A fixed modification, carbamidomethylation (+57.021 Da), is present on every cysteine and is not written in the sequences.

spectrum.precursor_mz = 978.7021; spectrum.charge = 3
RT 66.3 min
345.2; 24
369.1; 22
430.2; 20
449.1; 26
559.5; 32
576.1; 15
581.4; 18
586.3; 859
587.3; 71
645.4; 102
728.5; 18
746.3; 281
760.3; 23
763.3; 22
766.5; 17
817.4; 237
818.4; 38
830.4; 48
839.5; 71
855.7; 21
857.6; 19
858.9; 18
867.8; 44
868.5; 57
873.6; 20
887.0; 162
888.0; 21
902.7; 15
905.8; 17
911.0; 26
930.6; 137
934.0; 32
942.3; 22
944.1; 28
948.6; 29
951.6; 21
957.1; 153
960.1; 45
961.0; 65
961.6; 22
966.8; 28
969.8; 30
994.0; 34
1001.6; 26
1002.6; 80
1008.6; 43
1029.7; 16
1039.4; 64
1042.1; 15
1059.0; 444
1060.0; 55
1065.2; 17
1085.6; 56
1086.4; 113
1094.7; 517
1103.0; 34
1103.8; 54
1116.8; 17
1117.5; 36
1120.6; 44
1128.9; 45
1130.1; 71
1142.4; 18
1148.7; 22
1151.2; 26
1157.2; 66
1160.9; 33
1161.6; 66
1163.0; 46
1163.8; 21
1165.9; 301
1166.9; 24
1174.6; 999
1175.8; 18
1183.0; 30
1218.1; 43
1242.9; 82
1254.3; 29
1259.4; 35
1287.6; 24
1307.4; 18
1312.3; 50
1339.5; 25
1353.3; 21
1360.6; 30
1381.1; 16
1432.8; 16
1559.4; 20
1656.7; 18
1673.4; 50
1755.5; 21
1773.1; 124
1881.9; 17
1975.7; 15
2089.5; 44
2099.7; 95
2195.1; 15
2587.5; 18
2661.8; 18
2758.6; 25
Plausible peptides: {"NN(deam)GYCSCSCNGGGGGGNVCAIACPPGCR": "very low", "N(deam)NGYCSCSCNGGGGGGNVCAIACPPGCR": "very low"}
The doubt is over which residue is modified.
Observed mass: 2933.084 Da
Peak assignments (first sequence): 1174.6 (b23^2); 586.3 (y5); 1094.7 (b22^2); 1059.0 (b21^2); 1165.9 (b23-H2O^2); 746.3 (y6); 817.4 (y7); 887.0 (b18^2); 930.6 (y8); 1086.4 (b9-H2O); 2099.7 (b21-H2O); 1242.9 (y24^2); 587.3 (y5 iso1); 1161.6 (y10); 1039.4 (y21^2); 830.4 (y17^2); 1163.0 (y23^2); 818.4 (y7 iso1); 994.0 (b20-H2O^2); 1001.6 (y9); 1353.3 (y26^2)

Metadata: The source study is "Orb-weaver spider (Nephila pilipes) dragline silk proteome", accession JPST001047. Origin (species): Nephila pilipes. Experimental condition: material: dragline silk. The digesting enzyme was trypsin. Which instrument? LTQ Orbitrap. Fragments were measured at unit resolution, so match them within 0.5 m/z.